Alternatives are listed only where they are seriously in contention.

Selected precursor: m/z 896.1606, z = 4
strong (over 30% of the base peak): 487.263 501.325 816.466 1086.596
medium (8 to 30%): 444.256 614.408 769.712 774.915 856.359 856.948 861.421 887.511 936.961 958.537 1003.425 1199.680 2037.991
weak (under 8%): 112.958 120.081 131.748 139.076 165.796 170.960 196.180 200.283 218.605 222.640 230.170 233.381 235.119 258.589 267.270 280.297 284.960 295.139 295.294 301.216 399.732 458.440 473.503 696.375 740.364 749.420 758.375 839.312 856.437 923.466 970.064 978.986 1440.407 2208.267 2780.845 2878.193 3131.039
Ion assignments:
* 487.263 = y5
* 856.359 = y8 +STT[Phospho]
* 1003.425 = y9 +F
* 501.325 = b3 +[TMT6plex]-TVA
* 614.408 = b4 +I
* 816.466 = b6 +SD
* 887.511 = b7 +A
* 958.537 = b8 +A
* 1086.596 = b9 +Q
* 1199.680 = b10 +L
* 774.915 = b13++ +PHD
* 856.437 = b14++ +Y
* 758.375 = y8-H3PO4
* 235.119 = PH internal
* 120.081 = immonium F
* 230.170 = tag ion
Likeliest peptide: [TMT6plex]-TVAISDAAQLPHDYC[Carbamidomethyl]TT[Phospho]PGGTLFSTT[Phospho]PGGTR
Match confidence: 40%
Alternatives: [TMT6plex]-TVAISDAAQLPHDYC[Carbamidomethyl]TT[Phospho]PGGTLFS[Phospho]TTPGGTR (confidence 10%); [TMT6plex]-TVAISDAAQLPHDYC[Carbamidomethyl]TT[Phospho]PGGTLFST[Phospho]TPGGTR (confidence 10%); [TMT6plex]-TVAISDAAQLPHDYC[Carbamidomethyl]TTPGGT[Phospho]LFSTT[Phospho]PGGTR (confidence 10%)
Same sequence; the site is what is uncertain.
Precursor neutral mass: 3580.613 Da

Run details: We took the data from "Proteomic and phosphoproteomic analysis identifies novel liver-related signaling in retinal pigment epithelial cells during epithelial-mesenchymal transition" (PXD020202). Biological source: Homo sapiens. Urea lysis, reduction/alkylation, trypsin digestion, TMT 10-plex labelling, high-pH reversed-phase fractionation (24 global, 12 Fe3+-IMAC phospho fractions), nano C18 LC on Q Exactive, data-dependent HCD top 12. Sample details: strain: hiPSC-derived retinal pigment epithelium (from IMR-90 fibroblast iPSCs); material: cells. enzyme=trypsin. Source instrument: Q Exactive. Fragment m/z values are singly charged equivalents where a charge could be assigned, and as recorded otherwise.